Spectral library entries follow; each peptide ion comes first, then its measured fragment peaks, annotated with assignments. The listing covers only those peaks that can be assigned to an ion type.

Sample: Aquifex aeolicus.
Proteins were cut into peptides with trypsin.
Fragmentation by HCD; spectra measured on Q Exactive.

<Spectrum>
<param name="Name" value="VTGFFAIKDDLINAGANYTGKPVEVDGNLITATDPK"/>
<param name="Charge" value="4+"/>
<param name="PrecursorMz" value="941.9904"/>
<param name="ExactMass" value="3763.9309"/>
<MZ>173.1282 186.0874 186.1234 191.1177 201.1231 219.1126 226.1544 240.1335 243.1082 244.1652 287.1708 332.1960 359.1928 377.2186 405.2136 460.2410 472.2409 531.2772 623.3178 632.3243 736.4030 745.4080 753.3983 784.9139 858.4943 877.4690 927.9926 1007.5170 1009.5274 1029.5570 1066.5477 1094.5493 1102.0599 1102.5687 1130.5750 1144.5822 1166.0923 1166.6008 1207.6331 1214.6044 1243.6400 1252.6377 1320.7167 1445.7153 1454.2253 1568.8159</MZ>
<i>0.141 0.098 0.084 0.089 0.172 0.147 0.104 0.110 0.071 1.000 0.076 0.071 0.062 0.127 0.060 0.081 0.057 0.111 0.082 0.481 0.148 0.484 0.106 0.066 0.115 0.065 0.122 0.071 0.106 0.171 0.199 0.158 0.070 0.114 0.247 0.162 0.079 0.124 0.306 0.073 0.067 0.162 0.151 0.076 0.058 0.332</i>
<ann>"a2" "internal NA" "internal GK" "internal FA-CO" "b2" "internal FA" "y2-H2O" "b3-H2O" "internal NAG" "y2" "internal TGK" "internal FAI" "y3" "a4" "b4" "y4" "internal IKDD" "y5" "b6" "y6" "b7" "y7" "b14++" "y15++" "y8" "y17++" "y18++" "b29+++" "y19++" "y10" "y20++" "b10" "y21++" "b32+++" "y22++" "y11" "y23++" "y23++ iso1" "b11" "y24-NH3++" "y12" "b24-H2O++" "b12" "b28-NH3++" "b28++" "y15"</ann>
</Spectrum>
Estimated confidence: confident

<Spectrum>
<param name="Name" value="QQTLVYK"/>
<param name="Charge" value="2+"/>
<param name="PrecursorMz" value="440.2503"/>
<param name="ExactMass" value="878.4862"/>
<MZ>187.1439 215.1398 239.1130 240.0979 292.1658 310.1761 314.2067 340.1607 341.1449 409.2509 431.2453 453.2483 522.3297 552.3136 623.3763 715.3754 734.4014 751.4291</MZ>
<i>0.082 0.136 0.102 0.310 0.142 1.000 0.122 0.109 0.272 0.384 0.713 0.223 0.194 0.516 0.425 0.107 0.110 0.076</i>
<ann>"internal TL-CO" "internal TL" "b2-H2O" "b2-NH3" "y2-H2O" "y2" "internal TLV" "b3-H2O" "b3-NH3" "y3" "parent-H2O++" "b4-H2O" "y4" "b5-H2O" "y5" "b6-H2O" "y6-NH3" "y6"</ann>
</Spectrum>
Estimated confidence: confident

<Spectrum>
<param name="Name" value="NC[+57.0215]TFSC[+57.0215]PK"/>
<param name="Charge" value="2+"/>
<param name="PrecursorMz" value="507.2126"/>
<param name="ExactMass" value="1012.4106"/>
<MZ>226.1553 244.1661 247.0872 258.0549 275.0809 358.1174 404.1957 450.1882 491.2298 638.2955 739.3459</MZ>
<i>0.106 0.705 0.079 0.084 0.307 0.072 0.246 0.115 0.538 0.683 1.000</i>
<ann>"y2-H2O" "y2" "a2" "b2-NH3" "b2" "b3-H2O" "y3" "y7++" "y4" "y5" "y6"</ann>
</Spectrum>
Estimated confidence: confident

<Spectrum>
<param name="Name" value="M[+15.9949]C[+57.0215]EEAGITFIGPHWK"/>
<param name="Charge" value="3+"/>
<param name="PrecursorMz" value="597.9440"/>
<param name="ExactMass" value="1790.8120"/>
<MZ>292.1398 308.0721 333.1925 369.2094 437.1154 470.2498 478.2214 493.2625 566.1583 567.3028 613.8430 624.3236 630.2192 694.2137 737.4067 807.3052 884.4763 985.5214</MZ>
<i>0.103 0.233 0.338 0.133 0.178 0.199 0.120 0.155 0.132 0.389 0.112 1.000 0.135 0.363 0.822 0.213 0.486 0.569</i>
<ann>"internal GPH" "b2" "y2" "y6++" "b3" "y3" "internal GPHW" "y8++" "b4" "y4" "y11++" "y5" "b6-CH4SO" "b6" "y6" "b7" "y7" "y8"</ann>
</Spectrum>
Estimated confidence: confident